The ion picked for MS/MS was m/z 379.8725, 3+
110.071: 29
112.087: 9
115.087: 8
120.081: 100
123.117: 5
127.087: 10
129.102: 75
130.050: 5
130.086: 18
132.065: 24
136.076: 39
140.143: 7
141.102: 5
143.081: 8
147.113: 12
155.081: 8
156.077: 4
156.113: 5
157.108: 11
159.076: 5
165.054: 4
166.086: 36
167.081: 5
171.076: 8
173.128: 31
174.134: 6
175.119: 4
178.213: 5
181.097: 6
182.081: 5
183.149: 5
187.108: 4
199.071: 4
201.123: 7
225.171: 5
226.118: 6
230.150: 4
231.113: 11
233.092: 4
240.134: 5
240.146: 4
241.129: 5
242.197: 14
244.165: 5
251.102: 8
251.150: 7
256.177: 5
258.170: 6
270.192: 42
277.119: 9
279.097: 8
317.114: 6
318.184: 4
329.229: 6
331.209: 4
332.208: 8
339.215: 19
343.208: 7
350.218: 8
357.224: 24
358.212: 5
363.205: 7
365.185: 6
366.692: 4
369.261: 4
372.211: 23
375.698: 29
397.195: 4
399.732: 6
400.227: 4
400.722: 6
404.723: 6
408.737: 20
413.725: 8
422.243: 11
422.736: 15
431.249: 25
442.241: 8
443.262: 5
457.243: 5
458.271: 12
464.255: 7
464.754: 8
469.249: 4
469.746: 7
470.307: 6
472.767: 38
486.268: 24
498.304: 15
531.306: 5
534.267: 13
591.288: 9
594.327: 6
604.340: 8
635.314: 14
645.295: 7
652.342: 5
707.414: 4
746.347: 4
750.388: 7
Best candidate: RLSETRTQF
ID confidence: confident, 99%
Molecular formula: C48H80N16O16; Calculated mass: 1136.5938 Da; Precursor error: +1.6 ppm; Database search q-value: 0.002; Protein: Nesprin-1 (SYNE1, Q8NF91); Precursor neutral mass: 1136.596 Da; Order not shown by the fragments: R1-L2, T5-R6
Ions assigned:
m/z 112.09: immonium R-NH3
m/z 120.08: immonium F
m/z 127.09: b2-NH3++
m/z 166.09: y1+
m/z 242.20: a2+
m/z 270.19: b2+
m/z 277.12: y2-NH3+
m/z 329.23: a3+
m/z 339.22: b3-H2O+
m/z 357.22: b3+
m/z 363.21: b6-H2O++
m/z 372.21: b6++
m/z 422.74: b7++
m/z 458.27: a4+
m/z 486.27: b4+
m/z 534.27: y4-NH3+
m/z 635.31: y5-NH3+
m/z 652.34: y5+

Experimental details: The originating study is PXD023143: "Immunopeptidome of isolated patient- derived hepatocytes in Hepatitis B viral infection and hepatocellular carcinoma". Derived from Homo sapiens. Sample details: extract: HLA-I bound peptides (immunoprecipitation). The samples were not digested with a protease. Acquisition: HCD on Orbitrap Fusion Lumos.